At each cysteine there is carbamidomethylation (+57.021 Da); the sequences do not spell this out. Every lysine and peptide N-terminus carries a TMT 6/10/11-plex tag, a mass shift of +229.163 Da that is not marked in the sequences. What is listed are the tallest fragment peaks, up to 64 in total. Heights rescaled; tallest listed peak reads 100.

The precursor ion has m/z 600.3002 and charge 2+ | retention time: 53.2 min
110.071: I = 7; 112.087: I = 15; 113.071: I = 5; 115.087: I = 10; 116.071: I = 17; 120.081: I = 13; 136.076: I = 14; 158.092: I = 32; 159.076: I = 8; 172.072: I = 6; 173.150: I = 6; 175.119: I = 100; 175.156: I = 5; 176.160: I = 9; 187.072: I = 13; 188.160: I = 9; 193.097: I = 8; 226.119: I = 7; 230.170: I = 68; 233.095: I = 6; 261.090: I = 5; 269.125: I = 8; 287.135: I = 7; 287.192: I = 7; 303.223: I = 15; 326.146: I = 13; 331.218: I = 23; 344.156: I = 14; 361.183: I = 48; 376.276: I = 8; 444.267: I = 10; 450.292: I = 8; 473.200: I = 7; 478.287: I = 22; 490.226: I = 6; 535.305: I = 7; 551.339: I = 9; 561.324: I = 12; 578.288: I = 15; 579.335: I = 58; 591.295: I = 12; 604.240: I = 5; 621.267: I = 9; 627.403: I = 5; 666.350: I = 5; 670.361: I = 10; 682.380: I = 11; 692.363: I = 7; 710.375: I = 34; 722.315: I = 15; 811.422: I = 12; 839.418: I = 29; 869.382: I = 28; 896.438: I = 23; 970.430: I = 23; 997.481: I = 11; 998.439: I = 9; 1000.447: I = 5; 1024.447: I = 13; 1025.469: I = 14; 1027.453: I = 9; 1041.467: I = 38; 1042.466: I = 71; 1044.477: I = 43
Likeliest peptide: TFTMEGER, confident
Molecular formula: C48[13C]4H83N12[15N]O17S
Mass error: +0.3 ppm
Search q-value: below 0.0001
Species: Homo sapiens
Measured neutral mass: 1198.586 Da
Stretches of unproven order: none
Peak identities: y1 at 175.12, intact tag at 230.17, b3 at 579.34, y3 at 361.18, b4 at 710.38, y1-NH3 at 158.09, b5 at 839.42, y7 at 869.38, b6 at 896.44, b1 at 331.22, b2 at 478.29, y6 at 722.32, a1 at 303.22, immonium R-NH3 at 112.09, y3-NH3 at 344.16, immonium F at 120.08, internal EG at 187.07, b3-H2O at 561.32, parent-H2O²⁺ at 591.30, a5 at 811.42, a4 at 682.38, y5 at 621.27, a3 at 551.34, internal EG-CO at 159.08, a2 at 450.29, b4-H2O at 692.36, y2-NH3 at 287.14, y4-NH3 at 473.20, y4 at 490.23, internal TM at 233.10, internal ME at 261.09, y5-NH3 at 604.24

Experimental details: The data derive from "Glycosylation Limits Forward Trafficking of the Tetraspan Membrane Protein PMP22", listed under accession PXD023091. Source organism: Homo sapiens. Conditions of this sample: strain: HEK293; material: cell lysate; treatment: anti-myc co-immunoprecipitation (PMP22 bait); extract: anti-myc immunoprecipitate; method: TMT 6-plex, MudPIT LC-MS/MS. Digestion of the proteins employed trypsin. Fragmented by HCD.